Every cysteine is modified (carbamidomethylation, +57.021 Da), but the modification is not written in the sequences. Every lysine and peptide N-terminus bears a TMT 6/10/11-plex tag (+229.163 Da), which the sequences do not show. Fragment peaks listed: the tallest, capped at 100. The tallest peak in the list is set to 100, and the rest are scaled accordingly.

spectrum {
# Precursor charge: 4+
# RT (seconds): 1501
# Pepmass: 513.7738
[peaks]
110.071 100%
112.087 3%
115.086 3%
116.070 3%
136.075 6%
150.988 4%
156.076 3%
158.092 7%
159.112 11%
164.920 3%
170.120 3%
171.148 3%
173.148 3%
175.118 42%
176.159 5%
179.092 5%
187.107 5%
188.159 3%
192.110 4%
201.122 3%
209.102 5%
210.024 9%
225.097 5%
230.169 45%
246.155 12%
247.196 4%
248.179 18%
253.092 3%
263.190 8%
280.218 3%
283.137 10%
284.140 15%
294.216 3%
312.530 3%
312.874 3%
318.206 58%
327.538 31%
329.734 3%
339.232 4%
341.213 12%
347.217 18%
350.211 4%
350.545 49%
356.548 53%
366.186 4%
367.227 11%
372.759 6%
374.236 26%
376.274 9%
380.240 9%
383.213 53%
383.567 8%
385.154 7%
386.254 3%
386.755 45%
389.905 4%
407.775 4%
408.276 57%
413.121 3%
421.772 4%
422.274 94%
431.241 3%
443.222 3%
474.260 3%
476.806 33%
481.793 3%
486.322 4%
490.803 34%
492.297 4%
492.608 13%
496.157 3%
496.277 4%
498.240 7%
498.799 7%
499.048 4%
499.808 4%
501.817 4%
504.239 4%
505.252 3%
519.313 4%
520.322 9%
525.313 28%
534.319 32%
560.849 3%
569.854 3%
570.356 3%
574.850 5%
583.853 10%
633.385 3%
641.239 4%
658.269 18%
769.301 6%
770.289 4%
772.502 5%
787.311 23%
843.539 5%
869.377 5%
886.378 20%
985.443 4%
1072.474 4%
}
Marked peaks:
175.118,y1 +R
246.155,y2 +A
383.213,y3 +H
192.110,y3 2+
498.240,y4 +D
658.269,y5 +C
787.311,y6 +E
886.378,y7 +V
985.443,y8 +V
1072.474,y9 +S
294.216,b1 2+ +K
329.734,b2 2+ +A
772.502,b3 +N
386.755,b3 2+
843.539,b4 +A
422.274,b4 2+
490.803,b5 2+ +H
327.538,b5 3+
534.319,b6 2+ +S
356.548,b6 3+
583.853,b7 2+ +V
633.385,b8 2+ +V
158.092,y1-NH3
366.186,y3-NH3
641.239,y5-NH3
769.301,y6-H2O
770.289,y6-NH3
385.154,y6-H2O 2+
481.793,b5-H2O 2+
525.313,b6-H2O 2+
574.850,b7-H2O 2+
159.112,int. SV-CO
187.107,int. SV
209.102,int. AH
225.097,int. HS
253.092,int. DH
413.121,int. CDH
110.071,imm. H
112.087,imm. R-NH3
230.169,whole tag
ID: KANAHSVVECDHAR (confident, 99%)
Modifications: only the fixed ones
Calculated mass: 2051.0736 Da
Intensity explained: 59%
Bonds covered: 13 of 13
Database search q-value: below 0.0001
Precursor neutral mass: 2051.066 Da
Order not shown by the fragments: none

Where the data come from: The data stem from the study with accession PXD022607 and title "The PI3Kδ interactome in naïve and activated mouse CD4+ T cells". Biological source: Mus musculus. The protein sample was treated with trypsin for digestion. Peptides were fragmented with HCD and the spectra were recorded on Q Exactive Plus.